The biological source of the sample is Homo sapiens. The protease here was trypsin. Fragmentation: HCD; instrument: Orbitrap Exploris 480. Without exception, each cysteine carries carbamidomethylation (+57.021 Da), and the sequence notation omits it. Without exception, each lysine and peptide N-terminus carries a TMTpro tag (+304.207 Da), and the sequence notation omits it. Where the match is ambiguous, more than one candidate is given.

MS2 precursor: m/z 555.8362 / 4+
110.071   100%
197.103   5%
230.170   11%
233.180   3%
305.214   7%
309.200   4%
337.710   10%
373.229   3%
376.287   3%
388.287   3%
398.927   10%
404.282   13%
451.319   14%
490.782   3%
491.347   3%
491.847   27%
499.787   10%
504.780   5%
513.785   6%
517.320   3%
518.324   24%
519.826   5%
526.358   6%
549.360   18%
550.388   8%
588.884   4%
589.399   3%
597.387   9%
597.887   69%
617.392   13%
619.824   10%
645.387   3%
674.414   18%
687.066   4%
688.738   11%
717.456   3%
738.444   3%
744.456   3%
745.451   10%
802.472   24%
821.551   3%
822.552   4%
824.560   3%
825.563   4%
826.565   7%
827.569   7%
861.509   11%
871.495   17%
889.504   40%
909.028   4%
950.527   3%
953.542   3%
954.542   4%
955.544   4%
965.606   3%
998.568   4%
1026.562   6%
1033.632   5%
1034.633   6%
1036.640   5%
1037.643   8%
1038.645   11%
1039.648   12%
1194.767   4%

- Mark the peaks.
  immonium H (110.071), cleaved tag (305.214), a1 (376.287), y5+++ (398.927), b1 (404.282), y1 (451.319), y3++ (491.847), b8-H2O++ (504.780), b8++ (513.785), b2 (518.324), y4++ (549.360), y2 (550.388), a3 (589.399), y5++ (597.887), b3 (617.392), b10++ (619.824), int. PN[Deamidated]K (645.387), b4 (674.414), a5 (717.456), y8++ (738.444), int. PN[Deamidated]KV (744.456), b5 (745.451), b6 (802.472), a7 (861.509), b7-H2O (871.495), b7 (889.504), y12++ (909.028), a8 (998.568), b8 (1026.562), y5 (1194.767)

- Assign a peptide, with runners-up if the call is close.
  * VNVGAGSHPN[Deamidated]KVK (confident)

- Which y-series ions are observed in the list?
  y1, y2, y3, y4, y5, y8 and y12.